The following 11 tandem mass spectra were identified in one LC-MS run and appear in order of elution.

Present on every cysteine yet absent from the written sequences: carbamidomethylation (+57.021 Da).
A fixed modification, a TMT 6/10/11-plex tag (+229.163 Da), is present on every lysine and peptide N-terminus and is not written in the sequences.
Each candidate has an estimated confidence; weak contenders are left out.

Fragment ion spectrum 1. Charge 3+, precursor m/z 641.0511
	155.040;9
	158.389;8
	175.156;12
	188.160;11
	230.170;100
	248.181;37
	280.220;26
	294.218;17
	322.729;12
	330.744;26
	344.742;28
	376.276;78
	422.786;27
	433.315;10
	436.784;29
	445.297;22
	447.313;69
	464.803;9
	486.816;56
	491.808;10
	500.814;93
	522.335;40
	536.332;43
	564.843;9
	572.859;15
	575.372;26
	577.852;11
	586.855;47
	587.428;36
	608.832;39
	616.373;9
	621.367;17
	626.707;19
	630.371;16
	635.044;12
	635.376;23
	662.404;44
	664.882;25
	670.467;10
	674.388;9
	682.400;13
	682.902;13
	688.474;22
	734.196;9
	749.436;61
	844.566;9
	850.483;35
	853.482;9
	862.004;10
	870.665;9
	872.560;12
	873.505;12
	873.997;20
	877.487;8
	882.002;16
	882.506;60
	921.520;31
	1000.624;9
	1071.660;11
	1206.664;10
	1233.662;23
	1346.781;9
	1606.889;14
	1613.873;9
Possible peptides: {"KTPSQATSSQAK": "confident"}
Error: +3.4 ppm | Share of listed intensity explained: 61% | Species: Mus musculus | Precursor neutral mass: 1920.131 Da | Order taken from the database: P3-S4
Fragment ions:
376.28  y1
447.31  y2
575.37  y3
662.40  y4
749.44  y5
850.48  y6
921.52  y7
1233.66  y10
587.43  b1
294.22  b1++
688.47  b2
344.74  b2++
872.56  b4
436.78  b4++
1000.62  b5
500.81  b5++
1071.66  b6
536.33  b6++
586.86  b7++
630.37  b8++
1346.78  b9
670.47  b2-H2O
491.81  b5-H2O++
577.85  b7-H2O++
621.37  b8-H2O++
664.88  b9-H2O++
844.57  a4
635.04  precursor-H2O+++
635.38  precursor-NH3+++
230.17  cleaved tag

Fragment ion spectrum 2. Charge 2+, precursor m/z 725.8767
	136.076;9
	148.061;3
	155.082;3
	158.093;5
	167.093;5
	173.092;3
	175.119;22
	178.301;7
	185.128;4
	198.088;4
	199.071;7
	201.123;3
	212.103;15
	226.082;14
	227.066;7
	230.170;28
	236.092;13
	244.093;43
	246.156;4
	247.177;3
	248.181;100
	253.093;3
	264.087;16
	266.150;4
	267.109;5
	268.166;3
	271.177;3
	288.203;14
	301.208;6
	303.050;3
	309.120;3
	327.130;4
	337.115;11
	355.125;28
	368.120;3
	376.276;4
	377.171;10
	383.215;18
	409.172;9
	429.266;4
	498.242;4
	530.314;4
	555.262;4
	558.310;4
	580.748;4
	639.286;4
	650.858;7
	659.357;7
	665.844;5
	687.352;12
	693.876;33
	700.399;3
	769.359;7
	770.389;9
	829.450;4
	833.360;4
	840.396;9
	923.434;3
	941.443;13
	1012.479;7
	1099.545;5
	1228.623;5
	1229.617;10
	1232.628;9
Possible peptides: {"AQEEM[+15.9949]ISELR": "fairly confident"}
Error: +3.6 ppm | Share of listed intensity explained: 25% | Species: Mus musculus | Precursor neutral mass: 1449.739 Da | Order taken from the database: M5-E8
Fragment ions:
175.12  y1
288.20  y2
301.21  b1
429.27  b2
558.31  b3
687.35  b4
158.09  y1-NH3
271.18  y2-NH3
700.40  y6-CH4SO
770.39  b5-CH4SO
1099.55  b8-CH4SO
530.31  a3
659.36  a4
693.88  precursor-CH4SO++
230.17  cleaved tag

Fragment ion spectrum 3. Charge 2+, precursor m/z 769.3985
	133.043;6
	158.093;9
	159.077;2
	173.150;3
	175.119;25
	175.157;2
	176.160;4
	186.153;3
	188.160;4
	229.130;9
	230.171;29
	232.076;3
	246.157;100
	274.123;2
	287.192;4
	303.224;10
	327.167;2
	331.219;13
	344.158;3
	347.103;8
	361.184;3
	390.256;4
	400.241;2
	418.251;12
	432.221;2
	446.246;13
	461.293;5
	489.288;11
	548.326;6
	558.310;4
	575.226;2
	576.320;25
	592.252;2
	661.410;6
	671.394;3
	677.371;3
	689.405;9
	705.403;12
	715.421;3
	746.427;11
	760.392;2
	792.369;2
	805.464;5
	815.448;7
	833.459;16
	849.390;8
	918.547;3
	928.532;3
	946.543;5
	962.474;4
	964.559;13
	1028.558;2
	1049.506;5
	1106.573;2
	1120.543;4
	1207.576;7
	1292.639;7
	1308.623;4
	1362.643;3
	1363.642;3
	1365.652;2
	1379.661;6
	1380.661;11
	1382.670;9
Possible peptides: {"TSASIGSLCADAR": "confident"}
Error: +3.6 ppm | Share of listed intensity explained: 79% | Species: Mus musculus | Precursor neutral mass: 1536.782 Da | Order taken from the database: none
Fragment ions:
175.12  y1
246.16  y2
361.18  y3
432.22  y4
592.25  y5
792.37  y7
849.39  y8
962.47  y9
1049.51  y10
1120.54  y11
1207.58  y12
331.22  b1
418.25  b2
489.29  b3
576.32  b4
689.41  b5
746.43  b6
833.46  b7
946.54  b8
1106.57  b9
1292.64  b11
158.09  y1-NH3
229.13  y2-NH3
344.16  y3-NH3
575.23  y5-NH3
400.24  b2-H2O
558.31  b4-H2O
671.39  b5-H2O
815.45  b7-H2O
928.53  b8-H2O
303.22  a1
390.26  a2
461.29  a3
548.33  a4
661.41  a5
805.46  a7
918.55  a8
760.39  precursor-H2O++
159.08  int. SA
232.08  int. CA
274.12  int. LC
347.10  int. CAD
133.04  C(cam) immonium
230.17  cleaved tag

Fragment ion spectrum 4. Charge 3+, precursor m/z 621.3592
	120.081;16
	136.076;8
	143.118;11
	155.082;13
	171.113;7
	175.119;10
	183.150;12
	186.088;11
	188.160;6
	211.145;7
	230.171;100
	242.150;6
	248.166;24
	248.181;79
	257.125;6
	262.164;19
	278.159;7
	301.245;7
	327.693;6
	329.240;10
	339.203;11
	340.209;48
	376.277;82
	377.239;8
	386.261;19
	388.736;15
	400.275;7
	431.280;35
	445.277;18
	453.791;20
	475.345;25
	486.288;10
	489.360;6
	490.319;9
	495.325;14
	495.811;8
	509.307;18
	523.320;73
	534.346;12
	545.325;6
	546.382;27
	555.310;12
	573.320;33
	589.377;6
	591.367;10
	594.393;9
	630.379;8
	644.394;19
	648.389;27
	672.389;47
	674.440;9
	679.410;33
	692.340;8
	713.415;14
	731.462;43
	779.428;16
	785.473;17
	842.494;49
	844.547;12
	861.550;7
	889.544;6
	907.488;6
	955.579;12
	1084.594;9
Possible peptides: {"AGQSVIGLQMGTNK": "confident"}
Error: +3.2 ppm | Share of listed intensity explained: 37% | Species: Mus musculus | Precursor neutral mass: 1861.056 Da | Order taken from the database: A1-Q3
Fragment ions:
376.28  y1
490.32  y2
591.37  y3
648.39  y4
779.43  y5
907.49  y6
486.29  b3
573.32  b4
672.39  b5
785.47  b6
842.49  b7
955.58  b8
630.38  y4-H2O
555.31  b4-H2O
545.33  a4
644.39  a5
230.17  cleaved tag

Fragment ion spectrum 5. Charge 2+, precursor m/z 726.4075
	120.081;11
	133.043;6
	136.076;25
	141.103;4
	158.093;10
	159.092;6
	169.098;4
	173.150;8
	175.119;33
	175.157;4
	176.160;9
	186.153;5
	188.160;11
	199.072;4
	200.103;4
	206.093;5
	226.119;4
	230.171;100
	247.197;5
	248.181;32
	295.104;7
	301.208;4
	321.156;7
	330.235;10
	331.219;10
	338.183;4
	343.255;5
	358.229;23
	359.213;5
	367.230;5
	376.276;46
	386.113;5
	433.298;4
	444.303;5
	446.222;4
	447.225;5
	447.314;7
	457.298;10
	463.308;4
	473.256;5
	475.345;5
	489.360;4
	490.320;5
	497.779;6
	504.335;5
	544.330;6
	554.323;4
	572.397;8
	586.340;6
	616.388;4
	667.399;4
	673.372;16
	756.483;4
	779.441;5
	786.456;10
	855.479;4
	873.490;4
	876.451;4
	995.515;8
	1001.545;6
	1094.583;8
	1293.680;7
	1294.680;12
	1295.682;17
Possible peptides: {"QVSELSQLYR": "confident"}
Error: +1.5 ppm | Share of listed intensity explained: 46% | Species: Mus musculus | Precursor neutral mass: 1450.800 Da | Order taken from the database: none
Fragment ions:
175.12  y1
338.18  y2
779.44  y6
995.52  y8
1094.58  y9
358.23  b1
457.30  b2
544.33  b3
673.37  b4
786.46  b5
873.49  b6
1001.55  b7
158.09  y1-NH3
321.16  y2-NH3
855.48  b6-H2O
330.24  a1
136.08  Y immonium
230.17  cleaved tag

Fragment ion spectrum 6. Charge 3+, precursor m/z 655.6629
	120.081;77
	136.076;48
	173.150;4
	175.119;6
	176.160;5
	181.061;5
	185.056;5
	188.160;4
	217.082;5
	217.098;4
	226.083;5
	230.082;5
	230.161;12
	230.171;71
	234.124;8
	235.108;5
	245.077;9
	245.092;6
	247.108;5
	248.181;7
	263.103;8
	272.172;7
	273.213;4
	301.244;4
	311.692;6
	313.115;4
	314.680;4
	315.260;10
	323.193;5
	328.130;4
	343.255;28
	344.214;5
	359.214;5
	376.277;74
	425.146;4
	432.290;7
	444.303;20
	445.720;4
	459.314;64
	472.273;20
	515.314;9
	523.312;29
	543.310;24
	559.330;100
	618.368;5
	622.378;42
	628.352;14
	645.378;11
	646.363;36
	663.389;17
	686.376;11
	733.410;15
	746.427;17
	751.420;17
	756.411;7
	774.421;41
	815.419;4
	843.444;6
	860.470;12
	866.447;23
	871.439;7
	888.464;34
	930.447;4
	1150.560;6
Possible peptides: {"LTDSQNFDEYM[+15.9949]K": "confident"}
Error: +3.3 ppm | Share of listed intensity explained: 77% | Species: Mus musculus | Precursor neutral mass: 1963.967 Da | Order taken from the database: none
Fragment ions:
376.28  y1
523.31  y2
686.38  y3
815.42  y4
930.45  y5
343.26  b1
444.30  b2
559.33  b3
646.36  b4
774.42  b5
888.46  b6
1150.56  b8
459.31  y2-CH4SO
622.38  y3-CH4SO
751.42  y4-CH4SO
866.45  y5-CH4SO
628.35  b4-H2O
756.41  b5-H2O
871.44  b6-NH3
315.26  a1
618.37  a4
746.43  a5
860.47  a6
217.08  int. TD
235.11  int. FD-CO
245.08  int. DE
263.10  int. FD
120.08  F immonium
136.08  Y immonium
230.17  cleaved tag

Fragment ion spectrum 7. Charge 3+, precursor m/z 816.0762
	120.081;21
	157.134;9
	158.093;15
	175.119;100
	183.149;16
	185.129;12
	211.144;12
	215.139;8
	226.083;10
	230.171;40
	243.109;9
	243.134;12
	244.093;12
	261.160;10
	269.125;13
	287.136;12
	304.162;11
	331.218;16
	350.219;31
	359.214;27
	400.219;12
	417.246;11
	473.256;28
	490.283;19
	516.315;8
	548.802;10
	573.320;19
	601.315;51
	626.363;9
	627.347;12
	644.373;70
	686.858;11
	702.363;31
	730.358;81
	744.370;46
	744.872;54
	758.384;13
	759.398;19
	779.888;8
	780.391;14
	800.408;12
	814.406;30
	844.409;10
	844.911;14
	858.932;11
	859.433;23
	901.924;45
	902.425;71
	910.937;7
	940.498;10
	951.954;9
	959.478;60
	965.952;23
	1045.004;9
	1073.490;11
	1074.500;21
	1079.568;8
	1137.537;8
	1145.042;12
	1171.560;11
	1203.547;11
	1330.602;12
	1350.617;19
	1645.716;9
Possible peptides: {"ENQEPLRFEDAEDQVLER": "confident"}
Error: +3.8 ppm | Share of listed intensity explained: 81% | Species: Mus musculus | Precursor neutral mass: 2445.207 Da | Order taken from the database: P5-L6
Fragment ions:
175.12  y1
304.16  y2
417.25  y3
516.32  y4
644.37  y5
759.40  y6
959.48  y8
1074.50  y9
1203.55  y10
1350.62  y11
858.93  y14++
359.21  b1
473.26  b2
601.32  b3
730.36  b4
940.50  b6
548.80  b7++
686.86  b9++
744.37  b10++
779.89  b11++
844.41  b12++
901.92  b13++
965.95  b14++
158.09  y1-NH3
287.14  y2-NH3
400.22  y3-NH3
626.36  y5-H2O
627.35  y5-NH3
1079.57  b7-NH3
331.22  a1
573.32  a3
702.36  a4
183.15  int. PL-CO
211.14  int. PL
215.14  int. LE-CO
243.11  int. NQ
243.13  int. LE
244.09  int. DQ
758.38  int. PLRFED
120.08  F immonium
230.17  cleaved tag
744.87  b10++ 13C
780.39  b11++ 13C
844.91  b12++ 13C
902.43  b13++ 13C

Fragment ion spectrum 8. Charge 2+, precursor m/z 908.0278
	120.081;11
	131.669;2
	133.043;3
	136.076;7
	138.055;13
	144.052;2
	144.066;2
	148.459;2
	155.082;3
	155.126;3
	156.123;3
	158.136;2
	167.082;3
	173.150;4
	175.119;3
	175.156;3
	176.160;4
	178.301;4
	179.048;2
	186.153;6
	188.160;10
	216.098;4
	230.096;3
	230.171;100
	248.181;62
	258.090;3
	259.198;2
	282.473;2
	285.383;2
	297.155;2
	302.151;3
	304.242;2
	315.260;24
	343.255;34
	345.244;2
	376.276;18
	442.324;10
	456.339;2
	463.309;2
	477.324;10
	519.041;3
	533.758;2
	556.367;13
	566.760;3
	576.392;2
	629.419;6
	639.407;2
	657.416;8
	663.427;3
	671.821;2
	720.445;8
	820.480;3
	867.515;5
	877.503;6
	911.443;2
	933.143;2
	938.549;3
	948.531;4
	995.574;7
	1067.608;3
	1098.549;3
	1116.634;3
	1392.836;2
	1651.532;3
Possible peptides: {"IVNTYGAFGSVTK": "confident"}
Error: +3.7 ppm | Share of listed intensity explained: 59% | Species: Mus musculus | Precursor neutral mass: 1814.041 Da | Order taken from the database: none
Fragment ions:
376.28  y1
477.32  y2
576.39  y3
663.43  y4
720.45  y5
867.52  y6
938.55  y7
995.57  y8
343.26  b1
442.32  b2
556.37  b3
657.42  b4
820.48  b5
877.50  b6
948.53  b7
639.41  b4-H2O
315.26  a1
629.42  a4
120.08  F immonium
136.08  Y immonium
230.17  cleaved tag

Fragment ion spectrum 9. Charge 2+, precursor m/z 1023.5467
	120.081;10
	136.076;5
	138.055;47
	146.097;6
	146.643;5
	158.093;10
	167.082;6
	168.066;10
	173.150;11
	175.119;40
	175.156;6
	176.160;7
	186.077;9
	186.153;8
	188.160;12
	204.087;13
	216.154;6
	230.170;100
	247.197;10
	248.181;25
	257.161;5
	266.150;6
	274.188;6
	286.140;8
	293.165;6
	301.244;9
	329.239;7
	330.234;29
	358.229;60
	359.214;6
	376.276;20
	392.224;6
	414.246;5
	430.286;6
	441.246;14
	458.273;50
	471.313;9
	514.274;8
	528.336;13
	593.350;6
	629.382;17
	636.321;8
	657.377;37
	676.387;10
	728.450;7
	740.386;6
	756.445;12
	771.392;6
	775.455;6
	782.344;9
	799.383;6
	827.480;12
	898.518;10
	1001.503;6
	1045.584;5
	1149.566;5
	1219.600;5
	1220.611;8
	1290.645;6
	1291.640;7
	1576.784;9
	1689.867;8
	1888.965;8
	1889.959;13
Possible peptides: {"QLGEVAAFGGSNVEPSVR": "confident"}
Error: +2.1 ppm | Share of listed intensity explained: 56% | Species: Mus musculus | Precursor neutral mass: 2045.079 Da | Order taken from the database: G9-E14, P15-S16
Fragment ions:
175.12  y1
274.19  y2
458.27  y4
1001.50  y10
1219.60  y12
1290.65  y13
358.23  b1
471.31  b2
528.34  b3
657.38  b4
756.45  b5
827.48  b6
898.52  b7
1045.58  b8
158.09  y1-NH3
257.16  y2-NH3
441.25  y4-NH3
330.23  a1
629.38  a4
728.45  a5
286.14  int. GEV
120.08  F immonium
230.17  cleaved tag
1291.64  y13 13C

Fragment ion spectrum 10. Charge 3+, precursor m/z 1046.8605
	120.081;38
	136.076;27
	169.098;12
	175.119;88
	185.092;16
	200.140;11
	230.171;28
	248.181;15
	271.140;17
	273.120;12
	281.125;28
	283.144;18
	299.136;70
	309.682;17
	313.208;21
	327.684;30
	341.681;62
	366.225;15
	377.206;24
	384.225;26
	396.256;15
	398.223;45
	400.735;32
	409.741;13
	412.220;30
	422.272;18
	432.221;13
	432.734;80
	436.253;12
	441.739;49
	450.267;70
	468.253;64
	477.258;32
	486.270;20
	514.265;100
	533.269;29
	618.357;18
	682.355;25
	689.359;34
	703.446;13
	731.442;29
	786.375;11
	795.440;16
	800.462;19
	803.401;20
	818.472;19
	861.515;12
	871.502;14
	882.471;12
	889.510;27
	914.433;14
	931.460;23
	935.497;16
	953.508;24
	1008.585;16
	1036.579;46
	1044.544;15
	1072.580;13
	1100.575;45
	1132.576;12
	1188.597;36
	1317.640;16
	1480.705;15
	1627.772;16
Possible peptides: {"M[+15.9949]HPALSAFPSNIFYEGSLQNGVTAADR": "confident"}
Error: +4.9 ppm | Share of listed intensity explained: 81% | Species: Mus musculus | Precursor neutral mass: 3137.560 Da | Order taken from the database: P3-A4, P9-I12, G16-S17, G21-V22, A24-D26
Fragment ions:
175.12  y1
432.22  y4
533.27  y5
689.36  y7
803.40  y8
931.46  y9
1044.54  y10
1188.60  y12
1317.64  y13
1480.71  y14
1627.77  y15
377.21  b1
514.27  b2
682.36  b4
341.68  b4++
795.44  b5
398.22  b5++
882.47  b6
441.74  b6++
953.51  b7
477.26  b7++
1100.58  b8
273.12  y2-NH3
786.38  y8-NH3
914.43  y9-NH3
450.27  b2-CH4SO
618.36  b4-CH4SO
731.44  b5-CH4SO
818.47  b6-CH4SO
432.73  b6-H2O++
889.51  b7-CH4SO
935.50  b7-H2O
468.25  b7-H2O++
1036.58  b8-CH4SO
486.27  a2
1072.58  a8
169.10  int. PA
185.09  int. PS
271.14  int. NGV
281.13  int. PSN-H2O
299.14  int. PSN
412.22  int. PSNI
120.08  F immonium
136.08  Y immonium
230.17  cleaved tag

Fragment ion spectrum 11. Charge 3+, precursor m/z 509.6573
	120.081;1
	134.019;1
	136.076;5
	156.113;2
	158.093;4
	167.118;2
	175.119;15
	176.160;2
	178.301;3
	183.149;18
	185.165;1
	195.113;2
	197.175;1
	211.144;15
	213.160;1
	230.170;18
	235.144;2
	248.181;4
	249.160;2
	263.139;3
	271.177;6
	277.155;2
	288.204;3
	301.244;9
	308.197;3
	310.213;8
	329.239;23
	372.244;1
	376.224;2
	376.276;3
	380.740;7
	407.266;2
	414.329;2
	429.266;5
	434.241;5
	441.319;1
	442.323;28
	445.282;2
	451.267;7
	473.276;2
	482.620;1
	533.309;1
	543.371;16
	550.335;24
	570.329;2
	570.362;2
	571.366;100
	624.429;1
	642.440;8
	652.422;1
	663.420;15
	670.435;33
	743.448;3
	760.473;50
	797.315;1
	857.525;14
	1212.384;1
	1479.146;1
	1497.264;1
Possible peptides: {"VLEVPPIVYLR": "confident"}
Error: +4.3 ppm | Share of listed intensity explained: 94% | Species: Mus musculus | Precursor neutral mass: 1525.950 Da | Order taken from the database: none
Fragment ions:
175.12  y1
288.20  y2
451.27  y3
550.34  y4
663.42  y5
760.47  y6
380.74  y6++
857.53  y7
429.27  y7++
329.24  b1
442.32  b2
571.37  b3
670.44  b4
158.09  y1-NH3
271.18  y2-NH3
434.24  y3-NH3
533.31  y4-NH3
743.45  y6-NH3
652.42  b4-H2O
301.24  a1
414.33  a2
543.37  a3
642.44  a4
167.12  int. PP-CO
183.15  int. PI-CO
185.17  int. IV-CO
195.11  int. PP
211.14  int. PI
213.16  int. IV
235.14  int. VY-CO
249.16  int. YL-CO
263.14  int. VY
277.16  int. YL
308.20  int. PPI
310.21  int. PIV
376.22  int. IVY
407.27  int. VPPI
473.28  int. PIVY
570.33  int. PPIVY
136.08  Y immonium
230.17  cleaved tag

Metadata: Species: Mus musculus. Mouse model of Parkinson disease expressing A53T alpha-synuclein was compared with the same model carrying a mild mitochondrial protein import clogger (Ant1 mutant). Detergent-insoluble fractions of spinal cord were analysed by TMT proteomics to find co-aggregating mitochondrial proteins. Cleavage enzyme: trypsin. Analysis was carried out on Orbitrap Fusion Lumos.